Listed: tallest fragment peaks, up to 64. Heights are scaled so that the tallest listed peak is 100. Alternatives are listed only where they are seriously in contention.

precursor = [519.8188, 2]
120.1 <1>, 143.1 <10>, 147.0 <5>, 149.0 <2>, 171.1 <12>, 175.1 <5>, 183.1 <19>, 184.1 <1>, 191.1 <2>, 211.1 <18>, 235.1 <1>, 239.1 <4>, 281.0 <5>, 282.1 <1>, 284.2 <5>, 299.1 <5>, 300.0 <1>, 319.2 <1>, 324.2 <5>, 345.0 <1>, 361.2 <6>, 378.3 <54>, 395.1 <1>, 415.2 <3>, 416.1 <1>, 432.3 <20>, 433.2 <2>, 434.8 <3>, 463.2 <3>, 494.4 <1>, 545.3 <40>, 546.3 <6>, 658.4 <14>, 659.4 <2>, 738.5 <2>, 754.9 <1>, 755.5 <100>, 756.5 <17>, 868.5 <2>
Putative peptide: GLLPLIAGER
Assignment confidence: 99%
Also possible: n/a
Modified residues: none; Monoisotopic mass: 1037.6233 Da; Precursor error: -0.3 ppm; Share of listed intensity explained: 78%; Cleavages seen: 7 of 9; Measured neutral mass: 1037.623 Da
Marked peaks:
120.1 <1> ?, 143.1 <10> a2, 147.0 <5> ?, 149.0 <2> ?, 171.1 <12> b2, 175.1 <5> y1, 183.1 <19> ?, 184.1 <1> ?, 191.1 <2> ?, 211.1 <18> ?, 235.1 <1> ?, 239.1 <4> ?, 281.0 <5> ?, 282.1 <1> ?, 284.2 <5> b3, 299.1 <5> ?, 300.0 <1> ?, 319.2 <1> ?, 324.2 <5> ?, 345.0 <1> ?, 361.2 <6> y3, 378.3 <54> y7++, 395.1 <1> ?, 415.2 <3> y4-NH3, 416.1 <1> ?, 432.3 <20> y4, 433.2 <2> y4 M+1, 434.8 <3> y8++, 463.2 <3> ?, 494.4 <1> b5, 545.3 <40> y5, 546.3 <6> y5 M+1, 658.4 <14> y6, 659.4 <2> y6 M+1, 738.5 <2> ?, 754.9 <1> ?, 755.5 <100> y7, 756.5 <17> y7 M+1, 868.5 <2> ?

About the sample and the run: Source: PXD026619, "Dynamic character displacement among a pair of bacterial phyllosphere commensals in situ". Organisms in this study: Rhizobium sp. Leaf68 and Sphingomonas sp. Leaf257. Peptides were generated by digestion with trypsin. Fragmentation by HCD; spectra measured on Orbitrap Fusion. MS2 resolution: low (0.5 m/z tolerance).